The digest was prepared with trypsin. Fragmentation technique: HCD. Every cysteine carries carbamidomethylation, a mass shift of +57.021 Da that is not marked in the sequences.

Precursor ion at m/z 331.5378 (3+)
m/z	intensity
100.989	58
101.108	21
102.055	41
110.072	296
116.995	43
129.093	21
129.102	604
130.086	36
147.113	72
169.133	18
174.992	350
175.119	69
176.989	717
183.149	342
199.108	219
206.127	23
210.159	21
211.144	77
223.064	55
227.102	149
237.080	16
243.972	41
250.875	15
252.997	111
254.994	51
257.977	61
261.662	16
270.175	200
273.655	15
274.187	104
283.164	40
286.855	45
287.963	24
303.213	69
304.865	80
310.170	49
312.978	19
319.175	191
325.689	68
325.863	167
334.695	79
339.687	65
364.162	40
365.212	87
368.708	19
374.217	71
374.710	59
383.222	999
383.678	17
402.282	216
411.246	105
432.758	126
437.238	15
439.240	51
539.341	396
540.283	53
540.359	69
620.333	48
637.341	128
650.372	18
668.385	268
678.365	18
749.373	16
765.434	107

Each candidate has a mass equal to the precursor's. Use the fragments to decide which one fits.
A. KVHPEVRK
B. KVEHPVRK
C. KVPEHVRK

C, that is, KVPEHVRK. Totals of matched b and y ions: 6 for A, 6 for B and 10 for C.

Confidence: 0.99
Matched peaks: 101.108 [a1], 102.055 [imm(E)], 110.072 [imm(H)], 129.102 [y1-H2O], 130.086 [y1-NH3], 147.113 [y1], 199.108 [internal PE-CO], 210.159 [b2-H2O], 211.144 [b2-NH3], 227.102 [internal PE], 261.662 [y4-NH3(2+)], 270.175 [y4(2+)], 303.213 [y2], 325.689 [y5-H2O(2+)], 325.863 [precursor-NH3(3+)], 334.695 [y5(2+)], 364.162 [internal PEH], 374.217 [y6-H2O(2+)], 374.710 [y6-NH3(2+)], 383.222 [y6(2+)], 402.282 [y3], 432.758 [y7(2+)], 437.238 [b4-NH3], 539.341 [y4], 650.372 [y5-H2O], 668.385 [y5], 765.434 [y6]